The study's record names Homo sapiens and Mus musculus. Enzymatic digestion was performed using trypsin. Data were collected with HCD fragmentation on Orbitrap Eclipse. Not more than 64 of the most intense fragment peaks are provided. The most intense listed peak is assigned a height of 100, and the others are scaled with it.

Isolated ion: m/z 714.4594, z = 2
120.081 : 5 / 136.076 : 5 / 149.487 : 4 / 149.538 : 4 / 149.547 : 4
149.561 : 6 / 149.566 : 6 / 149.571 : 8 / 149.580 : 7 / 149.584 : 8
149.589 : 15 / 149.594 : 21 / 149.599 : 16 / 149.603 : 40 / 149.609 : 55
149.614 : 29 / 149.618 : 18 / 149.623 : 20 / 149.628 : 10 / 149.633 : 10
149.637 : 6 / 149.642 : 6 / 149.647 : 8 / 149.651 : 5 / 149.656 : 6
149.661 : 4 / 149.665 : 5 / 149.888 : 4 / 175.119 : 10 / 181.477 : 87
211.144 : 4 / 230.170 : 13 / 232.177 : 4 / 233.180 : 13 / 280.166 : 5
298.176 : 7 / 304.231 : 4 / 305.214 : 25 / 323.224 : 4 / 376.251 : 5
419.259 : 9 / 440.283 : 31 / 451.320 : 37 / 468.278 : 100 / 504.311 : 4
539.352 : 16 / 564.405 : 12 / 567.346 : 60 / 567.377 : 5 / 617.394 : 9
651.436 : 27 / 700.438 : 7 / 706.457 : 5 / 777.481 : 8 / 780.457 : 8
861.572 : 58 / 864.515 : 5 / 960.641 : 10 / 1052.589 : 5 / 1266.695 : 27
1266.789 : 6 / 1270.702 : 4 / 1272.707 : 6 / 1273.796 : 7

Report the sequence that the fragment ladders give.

Precursor at m/z 714.4594 and 2+, hence neutral mass 1426.904 Da.

Take water plus a proton (19.018) as the start and read the y series from the C-terminus:
y1 451.320: +432.302 = K(+304.21)
y2 564.405: +113.085 = L/I
y3 651.436: +87.031 = S
y5 861.572: +210.136 = a gap, perhaps L/I + P
y6 960.641: +99.069 = V
Subtracting the last y ion from MH+: 467.27 = Y with the terminal +304.21

b series, reading in from the N-terminus, initial value a proton (1.007):
b1 468.278: +467.271 = Y with the terminal +304.21
b2 567.346: +99.068 = V
b4 777.481: +210.135 = a gap, perhaps L/I + P
b5 864.515: +87.034 = S
The whole peptide (MH+ - H2O) lies 545.39 above the last b ion, matching a gap, perhaps K(+304.21) + L/I

That gives [+304.2071]-YV[210.135]SLK[+304.2071]; these steps do not settle the rest. L is written for L/I.

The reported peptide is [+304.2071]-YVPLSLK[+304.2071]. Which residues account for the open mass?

Gap 210.135 -> PL (210.137)
Its calculated mass is 1426.904 Da, and the precursor gives 1426.904.

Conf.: probable, 95%
Fragment matches:
451.32 → y1
564.41 → y2
651.44 → y3
861.57 → y5
960.64 → y6
468.28 → b1
567.35 → b2
777.48 → b4
864.52 → b5
440.28 → a1
539.35 → a2
280.17 → int PLS-H2O
298.18 → int PLS
136.08 → imm. Y
305.21 → tag ion